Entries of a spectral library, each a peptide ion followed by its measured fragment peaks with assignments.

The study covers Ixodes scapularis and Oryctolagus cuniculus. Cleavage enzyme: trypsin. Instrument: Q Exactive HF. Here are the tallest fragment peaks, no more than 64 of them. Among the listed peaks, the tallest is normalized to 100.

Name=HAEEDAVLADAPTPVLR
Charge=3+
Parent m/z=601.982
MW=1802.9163
m/z  int [%]  label
129.103  21
130.087  9
133.044  21
136.077  62
143.119  24
146.061  15
147.114  14
171.114  11
175.120  20  y1
181.062  9
182.082  12
183.151  11
187.146  23
201.125  8
215.141  13
216.100  44
218.061  9
226.121  13
232.142  88
233.094  27
233.167  8
249.162  9
250.121  100
278.116  20
300.158  13  internal LAD
311.174  18
329.187  23
330.185  11
347.104  15
361.200  12
391.200  21
404.192  56
484.327  27  y4
515.776  9
567.356  9
576.240  20
582.217  9  b5
631.354  10
653.258  41  b6
682.430  73  y6
683.443  60
687.274  9
704.299  10
734.300  20
752.327  83  b7
753.468  21  y7
791.815  21
792.320  24
833.347  14
841.347  20
845.497  12
865.408  9  b8
868.499  18  y8
869.510  21
870.517  30
897.892  13
898.396  16
931.544  11
939.538  9  y9
959.492  11
962.379  12
1030.559  12
1099.434  9
1186.486  13
How sure: 0.99

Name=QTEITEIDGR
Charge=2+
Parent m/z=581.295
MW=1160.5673
m/z  int [%]  label
84.045  14  imm. E-18
84.082  15
86.097  47  imm. L/I
101.072  8  a1
102.056  14  imm. E
104.071  11
110.072  12
120.082  6
122.082  100
129.067  3
129.103  18
136.077  10
140.072  9
144.064  4
147.113  3
149.046  11
167.057  21
175.120  11  y1
184.109  9
185.094  7
195.077  3
197.130  8
209.008  3
212.104  11  b2-18
213.088  9  b2-17
215.141  10
223.066  2
230.115  8  b2
231.099  3
232.142  42  y2
239.096  4
241.093  3
251.103  6
281.052  7
282.053  8
283.052  3
294.954  9
296.127  3
299.064  77
301.061  53
308.091  10
324.121  9
341.147  8  b3-18
342.131  7  b3-17
344.978  9
347.168  13  y3
359.030  7
360.030  8
361.027  3
415.039  8
416.039  15
417.037  19
427.220  3
454.235  3  b4-18
460.253  13  y4
521.276  19
563.284  7
572.291  22  precursor-18(2+)
589.294  12  y5
690.347  28  y6
803.429  9  y7
864.575  2
912.435  3  b8-18
932.469  4  y8
How sure: 0.99

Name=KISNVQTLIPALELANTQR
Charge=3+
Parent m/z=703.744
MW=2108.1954
m/z  int [%]  label
147.114  10
169.098  38  internal PA
175.120  27  y1
187.146  13  internal TL-28
215.140  14  internal TL
228.136  9  internal VQ
242.152  9
242.188  12  b2
243.135  19  internal LE
249.162  11
270.183  34
271.180  10
279.136  9
282.183  23  internal IPA
285.194  33
287.209  10
288.121  11
375.204  9
379.238  9
384.262  11
386.222  11  b7(2+)
404.229  10  y3
411.226  35  internal PALE
424.258  50
441.285  28
478.306  10
495.335  24
497.349  21
501.246  10  y4-17
518.269  41  y4
523.327  65
524.311  12  internal PALEL
540.355  17
548.301  9  y10-17(2+)
549.326  16
556.810  26  y10(2+)
572.284  16  y5-17
589.309  73  y5
643.346  9
660.458  15
662.423  16
688.384  14
705.424  15
753.429  18  b7-18
763.336  11
771.443  27  b7
791.443  13
813.424  9  y7-18
814.412  12  y7-17
831.442  61  y7
844.380  11
866.511  11  b8-18
867.498  12  b8-17
884.528  42  b8
906.478  17
944.521  39  y8
980.587  9  b9-17
997.611  62  b9
1007.523  27
1015.562  14  y9
1095.598  14  y10-17
1112.614  100  y10
1114.632  18
1165.697  9  b11
How sure: 0.99

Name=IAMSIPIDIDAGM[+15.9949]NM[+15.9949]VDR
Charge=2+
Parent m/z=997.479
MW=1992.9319
m/z  int [%]  label
157.135  11  a2
173.130  8
175.120  20  y1
183.150  20
185.130  30  b2
201.124  11
203.086  7
211.145  15
217.066  9
219.081  16
225.198  8
253.193  20
254.151  9
271.149  14
272.108  30  internal AMS-18
288.102  10
290.118  9  internal AMS
296.199  58
314.155  20  internal MSI-18
314.210  12
316.172  8  b3
326.173  28  internal PID
332.165  13  internal MSI
357.198  13
367.236  100
369.225  11
384.233  11
385.192  81  b4-18
385.246  25
401.187  34
403.203  29  b4
419.198  9
439.258  10  internal IPID
453.260  10
470.283  11
471.273  9
488.295  15
498.279  15  b5-18
504.290  13
514.272  12
537.319  16
554.286  12  internal PIDID
739.841  14  y13(2+)
790.357  9  y7-64
797.395  10
845.399  8
851.487  21
854.350  11  y7
861.394  18  y8-64
909.390  8
925.394  23  y8
976.424  19  y9-64
1040.426  20  y9
1041.414  9
1089.511  12  y10-64
1153.502  11  y10
1204.538  12  y11-64
1268.532  15  y11
1270.699  9
1350.674  34
1398.676  36
1414.675  89  y13-64
1462.678  43
1478.672  85  y13
How sure: 0.99

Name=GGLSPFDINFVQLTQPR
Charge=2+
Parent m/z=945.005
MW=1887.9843
m/z  int [%]  label
136.077  12
142.087  7
175.120  13  y1
201.125  12  internal LS
212.105  4
217.135  18  internal PF-28
228.136  16  b3
245.129  15  internal PF
255.146  9  y2-17
255.172  6
262.154  6
270.147  4
272.174  58  y2
297.157  8  b4-18
308.091  6
315.168  14  b4
332.163  9  internal SPF
340.261  4
341.264  4
360.158  62  internal PFD
383.203  4  y3-17
400.232  28  y3
445.250  15  internal LSPF
447.190  13  internal SPFD
453.223  4
453.346  6
473.243  12  internal PFDI
501.282  38  y4
542.267  7
560.281  3
570.260  11
587.285  9  internal PFDIN
614.368  38  y5
638.302  4
656.307  13  b7-18
657.300  6
674.316  7  b7
681.521  4
692.340  7
717.334  7
725.406  8  y6-17
734.357  8  internal PFDINF
742.428  64  y6
753.357  7
769.392  7  b8-18
779.404  7  y13-17(2+)
787.397  9  b8
787.922  10  y13(2+)
788.422  13  y13(2+) 13C
841.495  67  y7
919.399  4
939.455  3
988.565  47  y8
1031.512  3
1085.591  9  y9-17
1102.608  100  y9
1215.699  39  y10
1313.679  3
1330.718  30  y11
1477.791  10  y12
1574.840  41  y13
1576.833  19
1577.867  3
1661.875  6  y14
How sure: 0.99